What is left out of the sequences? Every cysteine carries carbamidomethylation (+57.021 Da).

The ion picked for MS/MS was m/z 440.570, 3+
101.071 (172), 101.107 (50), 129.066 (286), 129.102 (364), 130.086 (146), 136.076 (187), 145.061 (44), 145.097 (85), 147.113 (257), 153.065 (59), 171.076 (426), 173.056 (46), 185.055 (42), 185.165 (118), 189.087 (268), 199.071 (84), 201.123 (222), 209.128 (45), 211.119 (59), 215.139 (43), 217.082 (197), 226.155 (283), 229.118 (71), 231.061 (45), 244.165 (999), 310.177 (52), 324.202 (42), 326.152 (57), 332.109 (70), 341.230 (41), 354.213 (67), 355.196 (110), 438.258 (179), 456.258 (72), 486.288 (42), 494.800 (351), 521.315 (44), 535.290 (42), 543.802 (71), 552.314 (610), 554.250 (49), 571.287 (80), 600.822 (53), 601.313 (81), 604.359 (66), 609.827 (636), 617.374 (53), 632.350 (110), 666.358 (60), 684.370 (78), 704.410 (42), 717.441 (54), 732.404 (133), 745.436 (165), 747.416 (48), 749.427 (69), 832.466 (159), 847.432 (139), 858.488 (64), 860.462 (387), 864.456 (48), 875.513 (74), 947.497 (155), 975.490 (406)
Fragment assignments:
147.113 y1 +K
244.165 y2 +P
535.290 y4 +YQ
875.513 y7 +ARI
438.258 y7++
494.800 y8++ +I
552.314 y9++ +D
609.827 y10++ +D
217.082 b2 +TD
332.109 b3 +D
129.102 y1-H2O
130.086 y1-NH3
226.155 y2-H2O
354.213 y3-H2O
355.196 y3-NH3
858.488 y7-NH3
486.288 y8-NH3++
543.802 y9-NH3++
600.822 y10-H2O++
601.313 y10-NH3++
199.071 b2-H2O
189.087 a2
201.123 int. DI-CO
229.118 int. DI
231.061 int. DD
341.230 int. IAR
456.258 int. DIAR
101.071 imm(Q)
101.107 imm(K)
136.076 imm(Y)
Top hit: TDDIARIYQPK
ID confidence: high, 99%
Close rivals: none in contention
Modifications: none | Chemical formula: C58H94N16O19 | Theoretical neutral mass: 1318.6881 Da | Explained intensity: 61% | Protein match: Protein FAM98B (FAM98B, Q52LJ0) | Protein positions: 246-256 | Measured neutral mass: 1318.688 Da | Residues the ladder does not order: A5-I7, Y8-Q9

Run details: Organism of origin: Homo sapiens. Conditions of this sample: method: Q Exactive, LC-MS/MS. The peptides come from proteins digested with trypsin. Acquired with HCD fragmentation.